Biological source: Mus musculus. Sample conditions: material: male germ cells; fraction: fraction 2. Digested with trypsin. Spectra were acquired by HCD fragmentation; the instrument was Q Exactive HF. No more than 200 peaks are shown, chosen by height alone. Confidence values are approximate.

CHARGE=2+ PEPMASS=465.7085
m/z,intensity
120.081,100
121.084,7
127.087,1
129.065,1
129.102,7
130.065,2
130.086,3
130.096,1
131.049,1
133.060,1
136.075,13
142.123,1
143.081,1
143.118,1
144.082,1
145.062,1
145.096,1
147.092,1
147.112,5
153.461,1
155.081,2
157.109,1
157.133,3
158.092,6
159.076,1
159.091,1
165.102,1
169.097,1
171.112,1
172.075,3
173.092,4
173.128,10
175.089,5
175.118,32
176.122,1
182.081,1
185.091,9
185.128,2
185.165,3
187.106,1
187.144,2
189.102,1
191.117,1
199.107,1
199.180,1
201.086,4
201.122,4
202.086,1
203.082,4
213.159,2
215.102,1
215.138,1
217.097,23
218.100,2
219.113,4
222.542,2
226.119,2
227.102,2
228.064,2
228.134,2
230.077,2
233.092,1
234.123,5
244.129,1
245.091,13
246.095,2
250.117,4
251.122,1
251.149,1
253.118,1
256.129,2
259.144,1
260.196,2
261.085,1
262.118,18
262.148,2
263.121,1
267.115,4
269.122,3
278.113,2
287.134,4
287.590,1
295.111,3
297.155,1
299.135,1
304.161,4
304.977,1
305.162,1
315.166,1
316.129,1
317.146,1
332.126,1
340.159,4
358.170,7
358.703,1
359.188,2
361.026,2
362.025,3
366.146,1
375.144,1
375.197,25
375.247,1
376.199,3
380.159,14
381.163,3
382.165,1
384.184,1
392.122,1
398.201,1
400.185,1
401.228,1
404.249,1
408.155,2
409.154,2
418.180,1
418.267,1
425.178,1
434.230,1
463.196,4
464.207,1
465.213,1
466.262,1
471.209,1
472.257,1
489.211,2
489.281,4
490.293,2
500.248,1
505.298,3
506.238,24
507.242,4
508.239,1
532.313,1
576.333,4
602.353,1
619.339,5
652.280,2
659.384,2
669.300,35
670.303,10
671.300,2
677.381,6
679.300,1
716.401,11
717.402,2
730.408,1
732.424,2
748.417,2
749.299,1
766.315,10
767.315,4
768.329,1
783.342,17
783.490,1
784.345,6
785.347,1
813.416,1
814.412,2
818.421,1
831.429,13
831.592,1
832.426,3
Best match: FNYMAER
Conf.: near certain
Close rivals: -
Modified residues: none | Chemical formula: C41H59N11O12S | Monoisotopic mass: 929.4065 Da | Mass error: -4.4 ppm | Bond coverage: 6 of 6 | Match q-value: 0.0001 | Residues the ladder does not order: none
Assigned peaks:
mz,ion
120.081,imm F
669.300,y5
175.118,y1
375.197,y3
506.238,y4
262.118,b2
783.342,y6
136.075,imm Y
245.091,b2-NH3
766.315,y6-NH3
670.303,y5 M+1
358.170,y3-NH3
121.084,imm F M+1
158.092,y1-NH3
784.345,y6 M+1
234.123,a2
287.134,y2-NH3
173.092,int AE-CO
304.161,y2
267.115,int YM-CO
767.315,y6-NH3 M+1
507.242,y4 M+1
201.086,int AE
250.117,int NY-CO
376.199,y3 M+1
295.111,int YM
409.154,int NYM
489.211,y4-NH3
408.155,b3-NH3
671.300,y5 M+2
652.280,y5-NH3
246.095,b2-NH3 M+1
278.113,int NY
263.121,b2 M+1
157.109,y1-H2O
176.122,y1 M+1
332.126,int MAE
785.347,y6 M+2
366.146,int YMA
425.178,b3
305.162,y2 M+1
251.122,int NY-CO M+1